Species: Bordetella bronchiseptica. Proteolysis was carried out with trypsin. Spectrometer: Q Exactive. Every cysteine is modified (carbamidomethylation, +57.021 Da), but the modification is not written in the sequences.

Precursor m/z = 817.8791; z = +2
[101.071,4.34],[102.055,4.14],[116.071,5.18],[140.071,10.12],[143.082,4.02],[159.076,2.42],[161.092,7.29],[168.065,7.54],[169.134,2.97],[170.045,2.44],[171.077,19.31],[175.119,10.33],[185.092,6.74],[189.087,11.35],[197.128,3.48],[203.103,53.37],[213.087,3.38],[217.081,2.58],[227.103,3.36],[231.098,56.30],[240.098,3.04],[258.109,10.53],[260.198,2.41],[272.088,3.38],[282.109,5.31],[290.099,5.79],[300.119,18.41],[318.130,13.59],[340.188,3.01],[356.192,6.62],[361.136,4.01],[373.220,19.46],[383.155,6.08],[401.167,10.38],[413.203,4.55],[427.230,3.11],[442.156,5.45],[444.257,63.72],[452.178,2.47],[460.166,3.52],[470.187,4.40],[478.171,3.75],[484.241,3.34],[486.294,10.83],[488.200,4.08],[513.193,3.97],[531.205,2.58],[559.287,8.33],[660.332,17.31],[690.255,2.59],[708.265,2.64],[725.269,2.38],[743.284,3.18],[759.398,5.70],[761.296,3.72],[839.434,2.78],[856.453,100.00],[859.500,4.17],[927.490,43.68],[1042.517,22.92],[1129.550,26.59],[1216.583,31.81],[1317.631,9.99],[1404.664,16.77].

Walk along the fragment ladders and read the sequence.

Neutral mass 1633.744 Da (precursor m/z 817.8791, 2+).

y fragments, read from the C-terminus, starting with one water and one proton (19.018):
y1 175.119: +156.101 = R
y3 373.220: +198.101 = maybe P + T; order not shown
y4 444.257: +71.037 = A
y5 559.287: +115.030 = D
y6 660.332: +101.045 = T
y7 759.398: +99.066 = V
y8 856.453: +97.055 = P
y9 927.490: +71.037 = A
y10 1042.517: +115.027 = D
y11 1129.550: +87.033 = S
y12 1216.583: +87.033 = S
y13 1317.631: +101.048 = T
y14 1404.664: +87.033 = S
Delta mass, final y ion to intact peptide (MH+): 230.09 = maybe E + T; order not shown

b series, N-terminal end first, starting from the mass of a proton (1.007):
b2 231.098: +230.091 = maybe E + T, or M + V; order not shown
b3 318.130: +87.032 = S
b? 708.265: +390.135 = an unresolved gap

So far the sequence reads <230.091>STSSDAPVTDA<198.101>R, with masses in place of the unread parts.

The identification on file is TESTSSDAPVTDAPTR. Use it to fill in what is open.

Gap 230.091 -> TE (230.090)
Gap 198.101 -> PT (198.100)
The whole peptide comes to 1633.743 Da, against 1633.744 measured.

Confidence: 99%
Labelled peaks: 175.119 = y1, 373.220 = y3, 444.257 = y4, 559.287 = y5, 660.332 = y6, 759.398 = y7, 856.453 = y8, 927.490 = y9, 1042.517 = y10, 1129.550 = y11, 1216.583 = y12, 1317.631 = y13, 1404.664 = y14, 231.098 = b2, 318.130 = b3, 708.265 = b7, 356.192 = y3-NH3, 427.230 = y4-NH3, 839.434 = y8-NH3, 213.087 = b2-H2O, 300.119 = b3-H2O, 401.167 = b4-H2O, 488.200 = b5-H2O, 690.255 = b7-H2O, 761.296 = b8-H2O, 203.103 = a2, 161.092 = int. ST-CO, 169.134 = int. PV-CO, 171.077 = int. ST-H2O, 189.087 = int. ST, 197.128 = int. PV, 217.081 = int. ES, 272.088 = int. SSD-H2O, 290.099 = int. SSD, 361.136 = int. SSDA, 413.203 = int. PVTD, 484.241 = int. PVTDA, 102.055 = imm E